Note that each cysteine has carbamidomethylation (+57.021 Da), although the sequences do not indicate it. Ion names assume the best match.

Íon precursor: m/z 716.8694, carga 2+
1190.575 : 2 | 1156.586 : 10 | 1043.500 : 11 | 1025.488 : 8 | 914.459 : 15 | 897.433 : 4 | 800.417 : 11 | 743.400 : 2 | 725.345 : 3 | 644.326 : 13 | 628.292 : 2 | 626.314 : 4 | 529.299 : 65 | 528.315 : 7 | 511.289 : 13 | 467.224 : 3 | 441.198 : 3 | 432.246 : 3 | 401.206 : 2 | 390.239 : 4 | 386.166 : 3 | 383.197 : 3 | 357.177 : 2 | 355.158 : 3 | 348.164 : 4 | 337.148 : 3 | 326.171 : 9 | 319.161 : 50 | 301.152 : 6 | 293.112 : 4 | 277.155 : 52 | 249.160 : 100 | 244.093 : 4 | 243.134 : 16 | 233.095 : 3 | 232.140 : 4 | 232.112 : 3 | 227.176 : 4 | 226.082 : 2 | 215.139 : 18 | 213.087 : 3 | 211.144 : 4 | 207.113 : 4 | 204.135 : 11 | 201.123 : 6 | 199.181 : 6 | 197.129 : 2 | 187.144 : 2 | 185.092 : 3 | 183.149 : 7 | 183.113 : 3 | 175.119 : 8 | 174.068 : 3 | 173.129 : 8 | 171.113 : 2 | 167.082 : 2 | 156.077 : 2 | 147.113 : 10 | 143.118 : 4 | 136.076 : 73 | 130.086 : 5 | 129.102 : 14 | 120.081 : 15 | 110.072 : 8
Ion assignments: a2 = 249.16 | immonium Y = 136.08 | y5 = 529.30 | b2 = 277.16 | y3 = 319.16 | int(IE-CO) = 215.14 | int(IE) = 243.13 | y9 = 914.46 | y1-H2O = 129.10 | y6 = 644.33 | y2 = 204.14 | y10 = 1043.50 | y8 = 800.42 | y11 = 1156.59 | y1 = 147.11 | int(DPI) = 326.17 | y10-H2O = 1025.49 | int(PI-CO) = 183.15 | int(II-CO) = 199.18 | y3-H2O = 301.15 | y1-NH3 = 130.09 | int(PI) = 211.14 | y9-NH3 = 897.43 | int(II) = 227.18 | y6-H2O = 626.31 | b3 = 390.24 | int(EN) = 244.09 | int(DPIN[Deamidated]) = 441.20 | int(DP-CO) = 185.09 | int(NGVD) = 386.17 | y4 = 432.25 | int(DP) = 213.09 | y7 = 743.40 | int(IEN) = 357.18 | int(EN-H2O) = 226.08
First choice: YIIENGVDPIN[Deamidated]GK
ID confidence: firm
Calculated mass: 1431.7246 Da; Mass error: -0.2 ppm; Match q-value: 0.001; Neutral mass: 1431.724 Da; Residues the ladder does not order: Y1-I2

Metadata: The study's record names Spodoptera frugiperda and Trichoplusia ni. The protease here was trypsin. Fragment m/z values are singly charged equivalents where a charge could be assigned, and as recorded otherwise.